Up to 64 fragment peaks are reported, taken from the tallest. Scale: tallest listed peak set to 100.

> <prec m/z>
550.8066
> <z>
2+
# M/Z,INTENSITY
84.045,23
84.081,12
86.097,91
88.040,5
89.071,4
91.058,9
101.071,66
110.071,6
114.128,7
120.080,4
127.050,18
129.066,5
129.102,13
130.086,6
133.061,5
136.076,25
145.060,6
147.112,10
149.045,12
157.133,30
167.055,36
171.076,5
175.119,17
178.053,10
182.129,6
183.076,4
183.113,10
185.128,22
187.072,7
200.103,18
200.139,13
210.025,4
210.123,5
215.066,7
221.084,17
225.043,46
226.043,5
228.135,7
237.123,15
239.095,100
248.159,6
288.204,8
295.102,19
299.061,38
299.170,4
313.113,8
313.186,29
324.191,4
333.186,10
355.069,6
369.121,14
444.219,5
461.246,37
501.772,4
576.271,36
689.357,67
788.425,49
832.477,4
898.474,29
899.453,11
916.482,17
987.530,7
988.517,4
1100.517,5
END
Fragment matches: 175.119 is y1 | 333.186 is y3 | 461.246 is y4 | 576.271 is y5 | 689.357 is y6 | 788.425 is y7 | 916.482 is y8 | 185.128 is b2 | 313.186 is b3 | 444.219 is y4-NH3 | 898.474 is y8-H2O | 899.453 is y8-NH3 | 157.133 is a2 | 200.103 is int. AQ | 200.139 is int. QV-CO | 228.135 is int. QV | 299.170 is int. AQV | 84.045 is imm. Q-NH3 | 86.097 is imm. L/I | 88.040 is imm. D | 101.071 is imm. Q
Call: LAQVLDQSAR [99%]
Mods: none
Formula: C46H81N15O16
Calculated monoisotopic mass: 1099.5986 Da
Bond coverage: 7 of 9
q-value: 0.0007
Precursor neutral mass: 1099.599 Da
Residues the ladder does not order: L1-A2, S8-A9

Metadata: The sample was taken from Mus musculus. Sample conditions: material: testis; genotype: wild type; extract: PDCD5 immunoprecipitate. Enzymatic digestion was performed using trypsin. Source instrument: Q Exactive Plus. The software merged each recognised isotope cluster into one peak at charge 1.